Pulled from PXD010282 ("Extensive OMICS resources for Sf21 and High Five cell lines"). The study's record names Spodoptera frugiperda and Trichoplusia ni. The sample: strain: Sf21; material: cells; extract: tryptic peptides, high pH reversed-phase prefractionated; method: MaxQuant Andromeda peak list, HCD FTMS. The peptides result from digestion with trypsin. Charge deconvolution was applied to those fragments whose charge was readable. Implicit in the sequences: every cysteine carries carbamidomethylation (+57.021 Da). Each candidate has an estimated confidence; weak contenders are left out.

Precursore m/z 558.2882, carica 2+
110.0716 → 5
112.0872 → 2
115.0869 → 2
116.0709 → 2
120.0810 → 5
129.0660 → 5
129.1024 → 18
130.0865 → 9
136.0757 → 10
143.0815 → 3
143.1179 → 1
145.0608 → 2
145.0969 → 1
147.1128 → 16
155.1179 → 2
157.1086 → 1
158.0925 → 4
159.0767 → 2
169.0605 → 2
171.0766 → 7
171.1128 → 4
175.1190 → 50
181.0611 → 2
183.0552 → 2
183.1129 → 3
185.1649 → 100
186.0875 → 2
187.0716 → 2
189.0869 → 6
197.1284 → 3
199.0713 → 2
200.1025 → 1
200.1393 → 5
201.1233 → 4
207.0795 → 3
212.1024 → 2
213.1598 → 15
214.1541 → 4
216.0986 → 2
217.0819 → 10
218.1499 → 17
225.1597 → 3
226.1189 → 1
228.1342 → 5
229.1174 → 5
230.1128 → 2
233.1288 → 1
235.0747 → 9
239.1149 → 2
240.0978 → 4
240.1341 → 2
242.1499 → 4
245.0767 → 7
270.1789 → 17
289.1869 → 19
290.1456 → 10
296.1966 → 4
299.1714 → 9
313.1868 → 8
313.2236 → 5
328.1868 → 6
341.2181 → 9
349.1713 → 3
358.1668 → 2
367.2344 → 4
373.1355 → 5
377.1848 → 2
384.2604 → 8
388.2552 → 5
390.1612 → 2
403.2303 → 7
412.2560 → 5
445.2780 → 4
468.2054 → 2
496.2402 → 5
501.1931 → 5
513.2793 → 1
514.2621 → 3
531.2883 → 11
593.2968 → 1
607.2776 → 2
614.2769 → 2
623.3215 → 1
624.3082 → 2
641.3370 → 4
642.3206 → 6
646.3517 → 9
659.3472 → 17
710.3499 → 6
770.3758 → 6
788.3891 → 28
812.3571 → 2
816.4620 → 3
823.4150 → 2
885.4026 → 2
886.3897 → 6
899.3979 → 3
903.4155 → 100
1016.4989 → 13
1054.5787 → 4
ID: VIDEQQIDR, 0.99
Modifications: none; Monoisotopic mass: 1114.5619 Da; Matched intensity: 57%; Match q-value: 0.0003; Measured neutral mass: 1114.562 Da; Order not fixed by the main ion series: none
Peak assignments: 112.0872 imm(R-NH3), 157.1086 y1-H2O, 158.0925 y1-NH3, 175.1190 y1, 185.1649 a2, 201.1233 int ID-CO, 213.1598 b2, 214.1541 int QI-CO, 217.0819 int DE-CO, 229.1174 int ID, 242.1499 int QI, 245.0767 int DE, 290.1456 y2, 328.1868 b3, 373.1355 int DEQ, 403.2303 y3, 501.1931 int DEQQ, 513.2793 y4-H2O, 514.2621 y4-NH3, 531.2883 y4, 641.3370 y5-H2O, 642.3206 y5-NH3, 659.3472 y5, 770.3758 y6-H2O, 788.3891 y6, 885.4026 y7-H2O, 886.3897 y7-NH3, 903.4155 y7, 1016.4989 y8